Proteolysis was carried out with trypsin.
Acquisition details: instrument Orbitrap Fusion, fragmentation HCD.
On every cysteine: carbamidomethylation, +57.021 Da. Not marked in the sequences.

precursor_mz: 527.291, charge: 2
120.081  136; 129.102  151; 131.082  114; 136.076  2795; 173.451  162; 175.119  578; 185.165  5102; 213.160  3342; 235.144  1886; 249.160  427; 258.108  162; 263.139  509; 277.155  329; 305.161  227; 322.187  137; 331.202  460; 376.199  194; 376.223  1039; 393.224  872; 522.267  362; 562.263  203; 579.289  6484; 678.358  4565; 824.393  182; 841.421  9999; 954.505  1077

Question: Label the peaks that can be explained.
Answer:
y1 +R: 175.119
y2 +F: 322.187
y3 +A: 393.224
y4 +E: 522.267
y5 +G: 579.289
y6 +V: 678.358
y7 +Y: 841.421
y8 +L: 954.505
b2 +VL: 213.160
b3 +Y: 376.223
y2-NH3: 305.161
y3-NH3: 376.199
y5-NH3: 562.263
y7-NH3: 824.393
a2: 185.165
internal YV-CO: 235.144
internal LY-CO: 249.160
internal GEA: 258.108
internal YV: 263.139
internal LY: 277.155
imm. F: 120.081
imm. Y: 136.076

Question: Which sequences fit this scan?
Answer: VLYVGEAFR (0.99)